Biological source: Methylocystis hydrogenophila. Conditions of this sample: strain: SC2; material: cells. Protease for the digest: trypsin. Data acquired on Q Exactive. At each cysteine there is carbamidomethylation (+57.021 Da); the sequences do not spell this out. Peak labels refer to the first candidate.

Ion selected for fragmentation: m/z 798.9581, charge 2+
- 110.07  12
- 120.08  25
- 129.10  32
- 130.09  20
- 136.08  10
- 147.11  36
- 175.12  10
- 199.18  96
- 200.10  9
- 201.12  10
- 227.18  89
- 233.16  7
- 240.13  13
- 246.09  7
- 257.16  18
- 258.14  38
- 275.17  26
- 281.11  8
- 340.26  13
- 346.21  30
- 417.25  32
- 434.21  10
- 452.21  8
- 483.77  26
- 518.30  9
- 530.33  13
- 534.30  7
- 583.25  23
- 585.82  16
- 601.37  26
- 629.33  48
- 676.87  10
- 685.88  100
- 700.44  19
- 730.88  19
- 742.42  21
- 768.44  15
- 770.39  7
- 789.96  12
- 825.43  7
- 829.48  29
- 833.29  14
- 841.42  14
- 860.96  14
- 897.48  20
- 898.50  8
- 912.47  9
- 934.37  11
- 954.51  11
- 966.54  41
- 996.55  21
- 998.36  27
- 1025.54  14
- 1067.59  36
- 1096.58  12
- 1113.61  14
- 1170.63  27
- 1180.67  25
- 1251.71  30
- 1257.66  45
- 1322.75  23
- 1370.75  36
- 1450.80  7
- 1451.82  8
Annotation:
y13^2	685.88
a2	199.18
b2	227.18
y12^2	629.33
y12	1257.66
y9	966.54
y2-17	258.14
b10	1067.59
y13	1370.75
y1	147.11
y4	417.25
y1-18	129.10
y3	346.21
b12	1251.71
y8	829.48
y11	1170.63
y2	275.17
y9^2	483.77
y6	601.37
imm. F	120.08
b11	1180.67
b13	1322.75
b9	996.55
y14^2	742.42
y1-17	130.09
b8	897.48
y7	700.44
y2-18	257.16
y11^2	585.82
b7	768.44
y10	1113.61
y5	530.33
b3	340.26
precursor-18^2	789.96
imm. H	110.07
y10-17	1096.58
y13-18^2	676.87
internal-LS	201.12
internal-AQ	200.10
b10^2	534.30
b14	1450.80
Candidates:
  LILSGFHEVALAAQK (almost certain)
Mods: none
Chemical formula: C74H121N19O20
Precursor mass error: -1.2 ppm
Matched intensity: 81%
Precursor neutral mass: 1595.902 Da
Order taken from the database: none